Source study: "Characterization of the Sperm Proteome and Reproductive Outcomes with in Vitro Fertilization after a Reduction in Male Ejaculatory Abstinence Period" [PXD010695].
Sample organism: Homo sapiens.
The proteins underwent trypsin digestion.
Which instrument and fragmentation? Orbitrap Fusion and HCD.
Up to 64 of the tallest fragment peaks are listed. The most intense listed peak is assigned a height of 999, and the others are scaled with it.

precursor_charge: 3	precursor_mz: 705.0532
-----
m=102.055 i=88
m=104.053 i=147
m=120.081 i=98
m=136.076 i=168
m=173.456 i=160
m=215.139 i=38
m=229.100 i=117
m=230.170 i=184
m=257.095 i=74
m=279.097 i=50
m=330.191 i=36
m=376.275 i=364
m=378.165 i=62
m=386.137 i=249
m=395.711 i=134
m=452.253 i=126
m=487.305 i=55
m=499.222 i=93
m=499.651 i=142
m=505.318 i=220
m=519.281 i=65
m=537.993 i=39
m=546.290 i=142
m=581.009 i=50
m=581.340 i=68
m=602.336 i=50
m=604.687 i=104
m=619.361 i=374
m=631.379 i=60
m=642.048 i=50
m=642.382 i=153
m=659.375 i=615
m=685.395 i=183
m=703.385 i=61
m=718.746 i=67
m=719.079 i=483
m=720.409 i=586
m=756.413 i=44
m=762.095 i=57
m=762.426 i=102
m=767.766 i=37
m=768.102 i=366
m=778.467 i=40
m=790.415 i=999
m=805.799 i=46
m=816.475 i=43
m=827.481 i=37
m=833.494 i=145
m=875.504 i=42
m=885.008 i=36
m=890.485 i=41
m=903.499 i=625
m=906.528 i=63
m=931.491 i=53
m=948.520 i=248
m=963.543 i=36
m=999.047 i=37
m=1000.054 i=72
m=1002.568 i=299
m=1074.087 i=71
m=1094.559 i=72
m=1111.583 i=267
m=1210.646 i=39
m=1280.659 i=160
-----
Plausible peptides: {"[+229.1629]-GAMGIMLVYDITNEK[+229.1629]": "99%"}
Monoisotopic mass: 2112.1365 Da
Precursor mass error: +0.6 ppm
Cleavages seen: 11 of 14
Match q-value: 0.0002
Order taken from the database: G1-G4
Assigned peaks:
-----
m=102.055 i=88 imm. E
m=104.053 i=147 imm. M
m=120.081 i=98 none
m=136.076 i=168 imm. Y
m=173.456 i=160 none
m=215.139 i=38 internal-IT
m=229.100 i=117 none
m=230.170 i=184 cleaved tag
m=257.095 i=74 none
m=279.097 i=50 internal-YD
m=330.191 i=36 none
m=376.275 i=364 y1
m=378.165 i=62 internal-VYD
m=386.137 i=249 none
m=395.711 i=134 none
m=452.253 i=126 none
m=487.305 i=55 y2-H2O
m=499.222 i=93 none
m=499.651 i=142 none
m=505.318 i=220 y2
m=519.281 i=65 none
m=537.993 i=39 none
m=546.290 i=142 b4
m=581.009 i=50 none
m=581.340 i=68 none
m=602.336 i=50 y3-NH3
m=604.687 i=104 none
m=619.361 i=374 y3
m=631.379 i=60 a5
m=642.048 i=50 none
m=642.382 i=153 none
m=659.375 i=615 b5
m=685.395 i=183 none
m=703.385 i=61 y4-NH3
m=718.746 i=67 none
m=719.079 i=483 none
m=720.409 i=586 y4
m=756.413 i=44 none
m=762.095 i=57 none
m=762.426 i=102 a6
m=767.766 i=37 none
m=768.102 i=366 none
m=778.467 i=40 none
m=790.415 i=999 b6
m=805.799 i=46 none
m=816.475 i=43 none
m=827.481 i=37 none
m=833.494 i=145 y5
m=875.504 i=42 a7
m=885.008 i=36 none
m=890.485 i=41 none
m=903.499 i=625 b7
m=906.528 i=63 none
m=931.491 i=53 y6-NH3
m=948.520 i=248 y6
m=963.543 i=36 none
m=999.047 i=37 none
m=1000.054 i=72 none
m=1002.568 i=299 b8
m=1074.087 i=71 none
m=1094.559 i=72 y7-NH3
m=1111.583 i=267 y7
m=1210.646 i=39 y8
m=1280.659 i=160 b10
-----